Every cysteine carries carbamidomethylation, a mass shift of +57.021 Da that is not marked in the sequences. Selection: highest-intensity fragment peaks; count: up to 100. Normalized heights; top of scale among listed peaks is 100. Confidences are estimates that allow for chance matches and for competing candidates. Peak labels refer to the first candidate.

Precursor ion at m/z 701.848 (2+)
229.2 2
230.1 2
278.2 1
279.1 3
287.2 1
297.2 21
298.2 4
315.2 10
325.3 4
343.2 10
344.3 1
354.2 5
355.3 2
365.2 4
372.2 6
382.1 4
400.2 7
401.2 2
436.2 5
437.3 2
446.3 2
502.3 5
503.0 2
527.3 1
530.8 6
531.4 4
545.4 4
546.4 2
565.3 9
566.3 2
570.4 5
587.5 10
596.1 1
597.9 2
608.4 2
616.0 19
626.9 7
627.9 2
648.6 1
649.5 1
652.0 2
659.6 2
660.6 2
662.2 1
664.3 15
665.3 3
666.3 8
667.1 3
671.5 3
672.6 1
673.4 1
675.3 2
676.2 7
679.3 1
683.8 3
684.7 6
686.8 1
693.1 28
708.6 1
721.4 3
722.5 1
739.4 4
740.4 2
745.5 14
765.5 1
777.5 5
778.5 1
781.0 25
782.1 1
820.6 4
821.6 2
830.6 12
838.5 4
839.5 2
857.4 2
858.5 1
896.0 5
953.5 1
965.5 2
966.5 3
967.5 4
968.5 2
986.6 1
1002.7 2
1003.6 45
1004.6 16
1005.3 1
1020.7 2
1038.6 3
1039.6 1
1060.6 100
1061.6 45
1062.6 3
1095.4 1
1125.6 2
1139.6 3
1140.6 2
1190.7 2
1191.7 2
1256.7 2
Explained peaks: 365.2 -> y3 | 436.2 -> y4 | 565.3 -> y5 | 664.3 -> y6 | 777.5 -> y7 | 1003.6 -> y9 | 502.3 -> y9(2+) | 1060.6 -> y10 | 530.8 -> y10(2+) | 587.5 -> y11(2+) | 616.0 -> y12(2+) | 343.2 -> b4 | 400.2 -> b5 | 739.4 -> b8 | 838.5 -> b9 | 967.5 -> b10 | 1038.6 -> b11 | 325.3 -> b4-18 | 382.1 -> b5-18 | 721.4 -> b8-18 | 820.6 -> b9-18 | 315.2 -> a4 | 372.2 -> a5 | 693.1 -> parent-18(2+) | 401.2 -> b5 13C | 437.3 -> y4 13C | 566.3 -> y5 13C | 665.3 -> y6 13C | 722.5 -> b8-18 13C | 740.4 -> b8 13C | 778.5 -> y7 13C | 821.6 -> b9-18 13C | 839.5 -> b9 13C | 968.5 -> b10 13C | 1004.6 -> y9 13C | 1039.6 -> b11 13C | 1061.6 -> y10 13C
Assignment: GDGIGPEIVEASMK
Confidence: firm
Could also be: none
Modified residues: none
Chemical formula: C59H99N15O22S
Backbone bonds with an ion: 9 of 13
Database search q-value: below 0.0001
From protein: 3-isopropylmalate dehydrogenase (leuB, A0ABT5UT81)
Position in protein: 10-23
Species: Eubacterium limosum
Observed mass: 1401.681 Da

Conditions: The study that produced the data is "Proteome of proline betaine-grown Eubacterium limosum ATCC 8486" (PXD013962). organism=Eubacterium limosum. Conditions of this sample: strain: ATCC 8486; material: cells; medium: defined medium with 50 mM proline betaine; treatment: growth substrate proline betaine. The protease used was trypsin. MS/MS acquired on Orbitrap Fusion. Fragments were measured at unit resolution, so match them within 0.5 m/z.